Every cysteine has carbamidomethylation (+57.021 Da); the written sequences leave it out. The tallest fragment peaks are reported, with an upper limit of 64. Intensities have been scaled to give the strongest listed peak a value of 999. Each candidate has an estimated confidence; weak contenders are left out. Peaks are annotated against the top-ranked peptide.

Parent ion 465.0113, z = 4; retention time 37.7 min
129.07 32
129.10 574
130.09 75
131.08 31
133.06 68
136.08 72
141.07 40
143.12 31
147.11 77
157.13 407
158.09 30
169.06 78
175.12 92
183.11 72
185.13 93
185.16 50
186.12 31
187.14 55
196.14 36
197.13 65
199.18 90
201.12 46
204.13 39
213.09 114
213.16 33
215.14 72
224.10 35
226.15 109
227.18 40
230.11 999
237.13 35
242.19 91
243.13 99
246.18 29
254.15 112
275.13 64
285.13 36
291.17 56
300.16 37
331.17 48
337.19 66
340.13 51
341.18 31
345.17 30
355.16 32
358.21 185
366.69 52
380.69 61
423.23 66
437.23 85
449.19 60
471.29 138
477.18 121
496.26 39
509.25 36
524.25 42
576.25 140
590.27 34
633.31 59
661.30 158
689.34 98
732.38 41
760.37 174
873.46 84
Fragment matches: 133.06 [y1 +N]; 230.11 [y2 +P]; 358.21 [y3 +K]; 471.29 [y4 +L]; 185.13 [b2 +AL]; 524.25 [b5 +SDH]; 661.30 [b6 +H]; 760.37 [b7 +V]; 380.69 [b7²⁺]; 873.46 [b8 +I]; 437.23 [b8²⁺]; 213.09 [y2-NH3]; 341.18 [y3-NH3]; 254.15 [b3-H2O]; 157.13 [a2]; 633.31 [a6]; 732.38 [a7]; 183.11 [internal-LS-H2O]; 185.16 [internal-VI-CO]; 187.14 [internal-TL-CO]; 197.13 [internal-TL-H2O]; 199.18 [internal-IL-CO]; 201.12 [internal-LS]; 213.16 [internal-VI]; 215.14 [internal-TL]; 226.15 [internal-KP]; 227.18 [internal-IL]; 237.13 [internal-HV]; 242.19 [internal-LK]; 243.13 [internal-LE]; 275.13 [internal-HH]; 300.16 [internal-LEG]; 340.13 [internal-SDH]; 477.18 [internal-SDHH]
Possible identities:
  ALSDHHVILEGTLLKPN (confidence 99%)
PTMs: none
Chemical formula: C83H137N23O25
Calculated monoisotopic mass: 1856.0156 Da
Error: +0.3 ppm
Intensity explained: 66%
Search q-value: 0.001
Measured neutral mass: 1856.016 Da
Specificity: one end was not made by the enzyme
Residues the ladder does not order: A1-L2, S3-H5, L9-L13

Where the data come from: Cleaved with trypsin. These are HCD spectra.